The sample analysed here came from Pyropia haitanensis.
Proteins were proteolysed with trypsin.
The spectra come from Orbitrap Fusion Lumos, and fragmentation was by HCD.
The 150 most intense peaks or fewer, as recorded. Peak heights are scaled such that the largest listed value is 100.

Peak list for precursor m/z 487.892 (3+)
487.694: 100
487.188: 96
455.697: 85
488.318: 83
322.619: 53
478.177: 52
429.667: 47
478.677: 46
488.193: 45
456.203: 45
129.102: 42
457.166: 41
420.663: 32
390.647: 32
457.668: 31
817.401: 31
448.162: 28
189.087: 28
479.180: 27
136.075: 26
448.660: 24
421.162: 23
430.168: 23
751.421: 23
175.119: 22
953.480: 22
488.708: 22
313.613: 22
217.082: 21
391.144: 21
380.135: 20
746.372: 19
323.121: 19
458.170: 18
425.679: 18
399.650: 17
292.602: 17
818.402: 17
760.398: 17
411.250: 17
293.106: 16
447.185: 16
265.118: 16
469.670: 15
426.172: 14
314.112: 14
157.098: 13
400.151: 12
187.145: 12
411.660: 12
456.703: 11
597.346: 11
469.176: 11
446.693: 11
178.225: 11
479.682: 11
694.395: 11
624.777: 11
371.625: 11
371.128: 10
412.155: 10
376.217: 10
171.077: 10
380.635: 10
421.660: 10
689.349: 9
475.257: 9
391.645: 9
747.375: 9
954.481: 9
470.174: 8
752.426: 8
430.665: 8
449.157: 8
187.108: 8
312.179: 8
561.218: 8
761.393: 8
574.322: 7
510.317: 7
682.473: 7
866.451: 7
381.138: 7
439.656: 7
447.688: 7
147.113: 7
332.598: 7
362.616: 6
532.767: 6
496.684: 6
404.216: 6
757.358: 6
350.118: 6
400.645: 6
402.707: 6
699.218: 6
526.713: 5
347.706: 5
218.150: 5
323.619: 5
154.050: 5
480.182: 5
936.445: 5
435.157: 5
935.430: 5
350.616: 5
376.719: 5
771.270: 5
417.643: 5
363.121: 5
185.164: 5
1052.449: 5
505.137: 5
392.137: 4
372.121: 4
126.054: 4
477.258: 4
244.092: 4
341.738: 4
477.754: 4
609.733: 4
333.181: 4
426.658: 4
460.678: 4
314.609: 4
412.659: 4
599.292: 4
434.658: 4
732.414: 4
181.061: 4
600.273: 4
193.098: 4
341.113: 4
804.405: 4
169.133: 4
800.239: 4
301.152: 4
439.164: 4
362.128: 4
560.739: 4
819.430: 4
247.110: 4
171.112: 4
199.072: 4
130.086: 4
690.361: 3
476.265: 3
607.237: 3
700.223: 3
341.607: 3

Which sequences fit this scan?
1) SEYESDGPSVVHR | 99%

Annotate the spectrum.
* 136.075 = imm Y
* 175.119 = y1+
* 189.087 = a2+
* 199.072 = b2-H2O+
* 217.082 = b2+
* 312.179 = y2+
* 347.706 = y6++
* 362.128 = b3-H2O+
* 376.217 = y7++
* 376.719 = y7++ isotope
* 411.250 = y3+
* 510.317 = y4+
* 532.767 = y10-H2O++
* 597.346 = y5+
* 694.395 = y6+
* 751.421 = y7+
* 752.426 = y7+ isotope
* 866.451 = y8+
* 936.445 = y9-NH3+
* 953.480 = y9+
* 954.481 = y9+ isotope

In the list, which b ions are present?
b2.